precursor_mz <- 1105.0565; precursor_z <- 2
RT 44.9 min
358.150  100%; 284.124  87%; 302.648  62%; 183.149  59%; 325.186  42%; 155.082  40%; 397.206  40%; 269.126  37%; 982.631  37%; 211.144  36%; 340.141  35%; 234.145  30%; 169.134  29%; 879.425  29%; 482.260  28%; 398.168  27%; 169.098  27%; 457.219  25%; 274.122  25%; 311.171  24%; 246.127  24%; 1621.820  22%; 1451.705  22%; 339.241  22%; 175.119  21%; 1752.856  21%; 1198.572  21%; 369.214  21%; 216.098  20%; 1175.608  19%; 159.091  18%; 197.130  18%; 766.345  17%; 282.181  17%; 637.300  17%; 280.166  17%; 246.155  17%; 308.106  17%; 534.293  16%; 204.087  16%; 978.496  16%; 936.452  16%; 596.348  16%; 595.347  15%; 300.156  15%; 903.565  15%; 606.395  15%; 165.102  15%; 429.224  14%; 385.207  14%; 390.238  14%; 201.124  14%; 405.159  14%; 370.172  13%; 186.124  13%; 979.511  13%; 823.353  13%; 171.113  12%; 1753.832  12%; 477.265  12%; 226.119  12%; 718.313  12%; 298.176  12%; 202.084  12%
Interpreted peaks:
- 175.119: y1 +R
- 1175.608: y11
- 1451.705: y13 +FE
- 1621.820: y15 +GI
- 1752.856: y16 +M
- 358.150: b3 +GYH
- 457.219: b4 +V
- 340.141: b3-H2O
- 429.224: a4
Assignment: GYHVMGIFEGFQGLVNGEVR, probability 0.55
Neutral mass: 2208.098 Da

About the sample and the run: The biological material was derived from Echinococcus multilocularis. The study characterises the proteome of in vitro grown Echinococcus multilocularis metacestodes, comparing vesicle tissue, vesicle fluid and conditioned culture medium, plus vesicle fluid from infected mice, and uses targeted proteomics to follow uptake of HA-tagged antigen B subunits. Sample details: material: metacestode vesicle tissue; method: nanoLC C18, Q Exactive, data-dependent label-free. Enzyme used for proteolysis: trypsin. The method of fragmentation was HCD.